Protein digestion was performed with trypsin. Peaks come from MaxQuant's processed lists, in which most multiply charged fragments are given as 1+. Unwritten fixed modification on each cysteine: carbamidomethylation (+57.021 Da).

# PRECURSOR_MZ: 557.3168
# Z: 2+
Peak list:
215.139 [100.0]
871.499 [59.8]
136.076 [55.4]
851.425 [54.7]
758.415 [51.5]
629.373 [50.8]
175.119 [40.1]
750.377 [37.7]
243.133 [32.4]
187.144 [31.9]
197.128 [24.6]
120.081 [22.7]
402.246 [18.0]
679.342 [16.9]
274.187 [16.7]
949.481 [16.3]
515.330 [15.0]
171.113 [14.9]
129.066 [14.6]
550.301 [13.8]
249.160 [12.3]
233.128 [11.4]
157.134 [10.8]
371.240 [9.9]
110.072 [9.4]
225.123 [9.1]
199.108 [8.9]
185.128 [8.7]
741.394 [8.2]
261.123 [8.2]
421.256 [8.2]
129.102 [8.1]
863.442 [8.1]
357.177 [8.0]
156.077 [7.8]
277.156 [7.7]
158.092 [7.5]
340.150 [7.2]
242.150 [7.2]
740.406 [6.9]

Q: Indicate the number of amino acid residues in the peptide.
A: It has 9 residues.

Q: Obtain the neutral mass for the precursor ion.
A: The m/z less the proton mass (1.00728), all multiplied by 2, is 1112.619 Da.

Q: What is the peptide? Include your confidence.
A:
1. EILENIQVR: 99%

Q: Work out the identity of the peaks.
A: 158.092 y1-NH3, 175.119 y1, 215.139 a2, 225.123 b2-H2O, 242.150 internal IQ, 243.133 b2, 274.187 y2, 357.177 internal LEN, 402.246 y3, 515.330 y4, 629.373 y5, 740.406 y6-H2O, 741.394 y6-NH3, 758.415 y6, 871.499 y7

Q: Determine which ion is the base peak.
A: The peak at m/z 215.139 is a2: the first 2 residues (EI), charge 1+, minus CO.

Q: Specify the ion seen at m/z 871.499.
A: You are looking at y7 at m/z 871.499, which corresponds to the last 7 residues (LENIQVR), charge 1+.